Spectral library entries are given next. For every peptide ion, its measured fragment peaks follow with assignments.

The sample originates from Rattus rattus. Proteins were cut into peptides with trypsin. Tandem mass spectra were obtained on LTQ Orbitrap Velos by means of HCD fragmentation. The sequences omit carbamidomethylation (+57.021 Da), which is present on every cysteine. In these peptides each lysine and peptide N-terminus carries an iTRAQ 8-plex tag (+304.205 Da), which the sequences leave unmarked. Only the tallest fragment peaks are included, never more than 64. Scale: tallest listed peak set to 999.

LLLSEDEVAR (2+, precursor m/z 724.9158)
[102.055,114] immonium E, [112.087,105] immonium R-NH3, [130.098,73], [139.087,72]
[141.094,154], [143.101,162], [143.117,66], [145.102,144]
[147.109,118], [157.098,61], [157.107,55] y1-H2O, [158.093,402] y1-NH3
[159.104,131], [161.111,132], [163.111,129], [165.118,66]
[171.113,69], [173.129,57], [175.119,999] y1, [182.154,74]
[183.113,162], [186.124,70], [189.087,126], [199.072,97]
[199.181,397], [201.124,276], [201.184,350], [203.184,185]
[205.191,86], [217.082,379], [219.195,54], [227.067,149]
[227.176,319], [229.113,51], [229.131,303] y2-NH3, [245.078,554]
[246.157,174] y2, [274.195,55], [285.200,142], [296.198,56]
[304.226,235], [305.210,110] cleaved tag, [312.156,99], [313.195,96]
[314.099,117] int. SED-H2O, [328.199,77] y3-NH3, [332.110,497] int. SED, [344.146,102] int. DEV
[345.225,258] y3, [356.109,85] int. EDE-H2O, [374.120,104] int. EDE, [390.300,142] a1
[418.295,580] b1, [427.183,74], [433.158,68], [443.142,114]
[445.120,80], [445.194,105] int. LSED, [456.258,75] y4-H2O, [461.153,162] int. SEDE
[474.268,457] y4, [531.379,185] b2, [589.296,118] y5, [805.372,61] y7
Match probability: 0.99